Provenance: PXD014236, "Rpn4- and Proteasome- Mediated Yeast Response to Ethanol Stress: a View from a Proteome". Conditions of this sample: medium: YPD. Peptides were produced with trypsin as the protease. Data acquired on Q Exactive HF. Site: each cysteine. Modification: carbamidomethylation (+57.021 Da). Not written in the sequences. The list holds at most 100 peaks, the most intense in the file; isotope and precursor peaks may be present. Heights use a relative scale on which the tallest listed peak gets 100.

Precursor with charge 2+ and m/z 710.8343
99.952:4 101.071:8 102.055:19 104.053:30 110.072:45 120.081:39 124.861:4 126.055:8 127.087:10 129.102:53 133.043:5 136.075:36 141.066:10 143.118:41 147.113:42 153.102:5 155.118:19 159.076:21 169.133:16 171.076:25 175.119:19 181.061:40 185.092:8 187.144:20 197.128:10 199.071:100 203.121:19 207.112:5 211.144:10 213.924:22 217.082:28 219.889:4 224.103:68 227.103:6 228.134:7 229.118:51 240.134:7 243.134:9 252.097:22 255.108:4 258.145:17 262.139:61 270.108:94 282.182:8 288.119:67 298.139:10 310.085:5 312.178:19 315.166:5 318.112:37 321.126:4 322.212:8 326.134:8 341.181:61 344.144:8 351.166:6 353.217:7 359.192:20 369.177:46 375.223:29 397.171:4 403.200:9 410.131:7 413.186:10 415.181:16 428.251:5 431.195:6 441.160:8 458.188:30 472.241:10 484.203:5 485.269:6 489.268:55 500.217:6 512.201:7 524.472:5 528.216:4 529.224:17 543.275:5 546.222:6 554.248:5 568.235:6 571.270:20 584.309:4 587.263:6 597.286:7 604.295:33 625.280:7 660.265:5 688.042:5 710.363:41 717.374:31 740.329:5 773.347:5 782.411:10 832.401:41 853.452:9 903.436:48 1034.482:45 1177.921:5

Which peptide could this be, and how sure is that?
ESAVMADIDNIDK
Conf.: 99%

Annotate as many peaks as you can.
147.113 (y1+) | 262.139 (y2+) | 375.223 (y3+) | 489.268 (y4+) | 604.295 (y5+) | 717.374 (y6+) | 359.192 (y6++) | 832.401 (y7+) | 903.436 (y8+) | 1034.482 (y9+) | 217.082 (b2+) | 288.119 (b3+) | 129.102 (y1-H2O+) | 472.241 (y4-NH3+) | 587.263 (y5-NH3+) | 199.071 (b2-H2O+) | 270.108 (b3-H2O+) | 369.177 (b4-H2O+) | 500.217 (b5-H2O+) | 102.055 (a1+) | 141.066 (internal-SA-H2O) | 159.076 (internal-SA) | 228.134 (internal-NI) | 229.118 (internal-DI) | 240.134 (internal-SAV-H2O) | 258.145 (internal-SAV) | 318.112 (internal-MAD) | 344.144 (internal-DID) | 415.181 (internal-ADID) | 431.195 (internal-MADI) | 458.188 (internal-DIDN) | 104.053 (imm M)